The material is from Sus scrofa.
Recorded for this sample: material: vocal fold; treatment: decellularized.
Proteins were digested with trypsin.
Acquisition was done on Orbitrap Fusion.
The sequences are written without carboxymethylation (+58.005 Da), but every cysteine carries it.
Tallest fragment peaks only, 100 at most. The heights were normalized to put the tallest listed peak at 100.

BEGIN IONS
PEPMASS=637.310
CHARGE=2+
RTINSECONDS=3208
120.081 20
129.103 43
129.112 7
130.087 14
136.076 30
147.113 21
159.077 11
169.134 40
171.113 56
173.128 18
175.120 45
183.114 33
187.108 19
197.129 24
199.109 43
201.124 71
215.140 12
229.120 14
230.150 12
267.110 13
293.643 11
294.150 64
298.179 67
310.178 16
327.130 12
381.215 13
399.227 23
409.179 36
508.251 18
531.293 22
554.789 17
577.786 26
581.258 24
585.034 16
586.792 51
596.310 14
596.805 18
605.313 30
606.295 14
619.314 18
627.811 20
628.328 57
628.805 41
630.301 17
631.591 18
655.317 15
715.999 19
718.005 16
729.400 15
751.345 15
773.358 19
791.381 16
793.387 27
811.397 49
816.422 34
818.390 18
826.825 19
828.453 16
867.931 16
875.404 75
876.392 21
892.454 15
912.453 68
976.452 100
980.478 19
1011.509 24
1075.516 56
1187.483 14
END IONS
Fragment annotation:
* 147.113 = y1+ +K
* 294.150 = y2+ +M[Oxidation]
* 409.179 = y3+ +D
* 508.251 = y4+ +V
* 655.317 = y5+ +F
* 818.390 = y6+ +Y
* 875.404 = y7+ +G
* 976.452 = y8+ +T
* 1075.516 = y9+ +V
* 586.792 = y10++ +P
* 199.109 = b2+ +TP
* 298.179 = b3+ +V
* 399.227 = b4+ +T
* 619.314 = b6+ +GY
* 980.478 = b9+ +FVD
* 129.103 = y1-H2O+
* 130.087 = y1-NH3+
* 230.150 = y2-CH4SO+
* 912.453 = y8-CH4SO+
* 554.789 = y10-CH4SO++
* 577.786 = y10-H2O++
* 381.215 = b4-H2O+
* 171.113 = a2+
* 605.313 = precursor-CH4SO++
* 628.805 = precursor-NH3++
* 159.077 = internal TG
* 169.134 = internal PV-CO
* 173.128 = internal VT-CO
* 183.114 = internal VT-H2O
* 197.129 = internal PV
* 201.124 = internal VT
* 120.081 = Imm-F
* 136.076 = Imm-Y
Likeliest peptide: TPVTGYFVDM[Oxidation]K
ID confidence: near certain
Chemical formula: C58H88N12O18S
Matched intensity: 63%
Stretches of unproven order: none